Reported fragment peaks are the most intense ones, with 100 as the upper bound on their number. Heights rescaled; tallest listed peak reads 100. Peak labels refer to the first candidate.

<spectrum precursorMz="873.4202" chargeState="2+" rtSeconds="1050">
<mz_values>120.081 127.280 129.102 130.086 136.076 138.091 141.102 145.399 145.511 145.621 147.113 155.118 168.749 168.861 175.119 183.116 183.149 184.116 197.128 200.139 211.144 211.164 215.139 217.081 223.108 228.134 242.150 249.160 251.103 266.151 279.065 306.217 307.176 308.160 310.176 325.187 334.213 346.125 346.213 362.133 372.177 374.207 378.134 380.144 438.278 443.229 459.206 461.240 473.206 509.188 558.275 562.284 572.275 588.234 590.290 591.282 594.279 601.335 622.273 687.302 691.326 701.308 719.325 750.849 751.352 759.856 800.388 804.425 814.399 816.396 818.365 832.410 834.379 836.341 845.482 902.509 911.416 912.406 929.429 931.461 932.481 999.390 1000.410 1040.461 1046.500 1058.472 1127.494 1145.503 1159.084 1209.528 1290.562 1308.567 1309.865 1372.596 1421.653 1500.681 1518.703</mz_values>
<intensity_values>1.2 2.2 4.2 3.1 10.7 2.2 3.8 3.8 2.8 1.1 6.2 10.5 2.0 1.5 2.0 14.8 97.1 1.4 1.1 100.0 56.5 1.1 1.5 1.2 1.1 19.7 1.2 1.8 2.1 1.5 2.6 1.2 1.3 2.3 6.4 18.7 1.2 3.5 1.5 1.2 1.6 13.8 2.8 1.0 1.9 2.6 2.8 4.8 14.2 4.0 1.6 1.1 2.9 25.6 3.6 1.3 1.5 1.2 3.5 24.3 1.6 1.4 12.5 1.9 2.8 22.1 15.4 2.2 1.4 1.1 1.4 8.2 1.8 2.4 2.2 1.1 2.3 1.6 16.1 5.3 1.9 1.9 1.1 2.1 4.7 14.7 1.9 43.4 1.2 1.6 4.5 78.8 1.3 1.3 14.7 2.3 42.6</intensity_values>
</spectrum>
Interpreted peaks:
  147.113 y1
  310.176 y2
  473.206 y3
  588.234 y4
  687.302 y5
  800.388 y6
  929.429 y7
  1058.472 y8
  1145.503 y9
  1308.567 y10
  1421.653 y11
  1518.703 y12
  759.856 y12(2+)
  816.396 y13(2+)
  228.134 b2
  325.187 b3
  601.335 b5
  129.102 y1-H2O
  130.086 y1-NH3
  911.416 y7-H2O
  912.406 y7-NH3
  1040.461 y8-H2O
  1127.494 y9-H2O
  1290.562 y10-H2O
  1500.681 y12-H2O
  750.849 y12-H2O(2+)
  307.176 b3-H2O
  308.160 b3-NH3
  200.139 a2
  183.149 int. LP-CO
  211.144 int. LP
  217.081 int. SE
  223.108 int. YS-CO
  251.103 int. YS
  279.065 int. DM(+31.99)
  346.125 int. SEE
  362.133 int. YSE-H2O
  372.177 int. EEI
  374.207 int. PIY
  378.134 int. VDM(+31.99)
  380.144 int. YSE
  459.206 int. SEEI
  461.240 int. PIYS
  509.188 int. YSEE
  719.325 int. PIYSEE
  136.076 imm. Y
  751.352 y12-H2O(2+) 13C
Top hit: NLPIYSEEIVDM(+31.99)YK, 0.90
Modified residues: dioxidation on M12; Mass error: +1.7 ppm; Explained intensity: 85%; Cleavages seen: 13 of 13; Neutral mass: 1744.826 Da; Order taken from the database: none

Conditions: Digested with trypsin. MS/MS fragmentation: HCD.